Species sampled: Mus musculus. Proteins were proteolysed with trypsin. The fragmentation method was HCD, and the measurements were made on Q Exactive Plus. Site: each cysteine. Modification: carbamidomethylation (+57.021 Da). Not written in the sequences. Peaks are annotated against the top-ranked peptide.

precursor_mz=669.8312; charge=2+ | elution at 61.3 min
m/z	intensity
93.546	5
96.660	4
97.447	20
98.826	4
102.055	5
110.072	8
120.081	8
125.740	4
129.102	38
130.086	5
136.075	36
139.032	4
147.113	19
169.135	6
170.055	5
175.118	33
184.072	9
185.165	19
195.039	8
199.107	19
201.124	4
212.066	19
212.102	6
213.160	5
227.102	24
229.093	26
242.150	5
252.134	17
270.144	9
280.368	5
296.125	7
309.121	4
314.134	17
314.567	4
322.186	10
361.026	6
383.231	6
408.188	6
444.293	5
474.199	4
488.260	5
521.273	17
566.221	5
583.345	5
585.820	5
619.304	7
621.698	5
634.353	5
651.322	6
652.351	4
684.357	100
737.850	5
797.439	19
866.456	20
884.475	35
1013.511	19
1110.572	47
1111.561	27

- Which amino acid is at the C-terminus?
  Arginine (R).

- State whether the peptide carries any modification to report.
  Nope.

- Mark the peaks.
  175.12 y1, 322.19 y2, 684.36 y5, 797.44 y6, 884.48 y7, 1013.51 y8, 1110.57 y9, 229.09 b2, 866.46 y7-H2O, 212.07 b2-NH3, 309.12 b3-NH3, 199.11 int(PE-CO), 201.12 int(SL), 212.10 int(NP), 227.10 int(PE), 296.13 int(PES-H2O), 314.13 int(PES), 102.06 Imm-E, 110.07 Imm-H, 120.08 Imm-F

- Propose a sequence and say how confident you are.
  NNPESLPQHFR
Estimated probability: 99%